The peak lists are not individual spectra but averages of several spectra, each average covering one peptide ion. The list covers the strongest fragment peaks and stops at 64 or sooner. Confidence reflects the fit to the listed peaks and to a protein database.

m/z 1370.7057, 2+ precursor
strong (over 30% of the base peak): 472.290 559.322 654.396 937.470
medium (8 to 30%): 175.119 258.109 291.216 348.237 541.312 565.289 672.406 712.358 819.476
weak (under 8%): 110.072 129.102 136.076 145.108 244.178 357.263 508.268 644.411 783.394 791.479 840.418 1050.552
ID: (+144.10)-VLDSLFPTVQGGTC(+57.02)AIPGAFGC(+57.02)GK(+144.10) (prob. 0.99)
Modified residues: an iTRAQ 4-plex tag on the N-terminus, carbamidomethylation on C14, carbamidomethylation on C22 and an iTRAQ 4-plex tag on K24
Elemental formula: C116[13C]6H194N30[15N]2O35S2
Organism: Plasmodium falciparum
Interpreted peaks: 145.108 = whole tag, 244.178 = b1, 291.216 = y1, 348.237 = y2, 357.263 = b2, 472.290 = b3, 508.268 = y3, 541.312 = b4-H2O, 559.322 = b4, 565.289 = y4, 644.411 = a5, 654.396 = b5-H2O, 672.406 = b5, 712.358 = y5, 783.394 = y6, 791.479 = a6, 819.476 = b6, 840.418 = y7, 937.470 = y8, 1050.552 = y9

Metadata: Species sampled: Plasmodium falciparum. Fragmented using HCD.